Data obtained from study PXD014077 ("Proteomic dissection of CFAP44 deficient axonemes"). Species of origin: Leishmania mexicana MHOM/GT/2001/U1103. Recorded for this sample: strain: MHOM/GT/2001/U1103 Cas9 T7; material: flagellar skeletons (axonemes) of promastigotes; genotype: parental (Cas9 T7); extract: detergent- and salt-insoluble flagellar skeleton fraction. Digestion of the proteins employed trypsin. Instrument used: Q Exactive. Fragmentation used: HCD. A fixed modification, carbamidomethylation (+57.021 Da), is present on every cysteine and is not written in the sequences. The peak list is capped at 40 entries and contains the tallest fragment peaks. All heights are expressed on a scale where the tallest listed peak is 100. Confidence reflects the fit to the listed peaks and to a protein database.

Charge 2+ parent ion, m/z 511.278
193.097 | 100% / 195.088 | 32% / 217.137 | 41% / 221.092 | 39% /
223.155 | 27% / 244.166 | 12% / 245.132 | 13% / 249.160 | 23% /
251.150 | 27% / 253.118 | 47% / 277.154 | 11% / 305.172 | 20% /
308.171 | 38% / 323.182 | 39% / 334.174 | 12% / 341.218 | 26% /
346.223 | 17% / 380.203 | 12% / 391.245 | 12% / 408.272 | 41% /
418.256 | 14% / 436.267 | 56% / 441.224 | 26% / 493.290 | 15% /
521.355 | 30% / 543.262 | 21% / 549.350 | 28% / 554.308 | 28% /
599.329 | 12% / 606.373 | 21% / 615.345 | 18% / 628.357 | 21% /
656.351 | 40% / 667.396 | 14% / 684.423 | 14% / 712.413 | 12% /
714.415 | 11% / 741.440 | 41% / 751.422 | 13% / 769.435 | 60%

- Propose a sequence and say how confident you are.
  KGHILYGYA
ID confidence: 0.99
Next best: nothing close

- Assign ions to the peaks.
  y2 at 253.118 | b3 at 323.182 | b4 at 436.267 | b5 at 549.350 | b6 at 712.413 | b7 at 769.435 | b3-H2O at 305.172 | b4-H2O at 418.256 | b7-H2O at 751.422 | a4 at 408.272 | a5 at 521.355 | a6 at 684.423 | a7 at 741.440 | int. GHI at 308.171 | int. LYG at 334.174

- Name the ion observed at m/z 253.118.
  Ion: y2. m/z: 253.118. Corresponds to the last 2 residues (YA), charge 1+.

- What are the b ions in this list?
  b3, b4, b5, b6 and b7.